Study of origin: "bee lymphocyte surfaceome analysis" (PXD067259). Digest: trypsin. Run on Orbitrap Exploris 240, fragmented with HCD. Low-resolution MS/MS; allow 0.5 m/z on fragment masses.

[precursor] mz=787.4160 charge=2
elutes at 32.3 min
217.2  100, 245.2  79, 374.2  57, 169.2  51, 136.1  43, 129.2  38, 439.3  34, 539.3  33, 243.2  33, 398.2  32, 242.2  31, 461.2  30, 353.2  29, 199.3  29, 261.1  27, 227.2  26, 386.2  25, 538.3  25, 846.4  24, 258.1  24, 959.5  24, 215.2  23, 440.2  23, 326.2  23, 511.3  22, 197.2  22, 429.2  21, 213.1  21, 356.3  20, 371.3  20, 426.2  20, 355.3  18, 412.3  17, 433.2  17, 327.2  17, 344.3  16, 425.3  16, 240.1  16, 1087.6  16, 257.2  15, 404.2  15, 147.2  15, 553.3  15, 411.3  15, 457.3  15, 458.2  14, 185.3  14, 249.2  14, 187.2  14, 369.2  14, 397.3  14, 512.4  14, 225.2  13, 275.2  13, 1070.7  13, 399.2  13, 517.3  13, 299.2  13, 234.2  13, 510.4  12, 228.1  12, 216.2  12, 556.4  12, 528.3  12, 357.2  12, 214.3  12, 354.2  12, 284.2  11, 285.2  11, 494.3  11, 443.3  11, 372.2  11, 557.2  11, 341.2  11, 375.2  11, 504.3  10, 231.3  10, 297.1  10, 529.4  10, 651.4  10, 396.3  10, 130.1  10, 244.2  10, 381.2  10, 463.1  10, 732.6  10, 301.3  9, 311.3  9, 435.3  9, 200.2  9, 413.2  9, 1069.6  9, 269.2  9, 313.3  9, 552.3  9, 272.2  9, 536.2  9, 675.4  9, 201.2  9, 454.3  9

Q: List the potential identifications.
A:
#1 IMEIQLNGGTIEQK	99%

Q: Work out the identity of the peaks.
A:
217.2	a2
245.2	b2
374.2	b3
129.2	y1-H2O
227.2	b2-H2O
846.4	y8
959.5	y9
356.3	b3-H2O
1087.6	y10
257.2	y2-H2O
404.2	y3
147.2	y1
275.2	y2
517.3	y4
375.2	b3 iso1
732.6	y7
675.4	y6

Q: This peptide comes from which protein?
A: 60S ribosomal protein L3 (LOC552445, A0A7M7TG21), residues 180 to 193.

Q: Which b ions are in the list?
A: b2 and b3.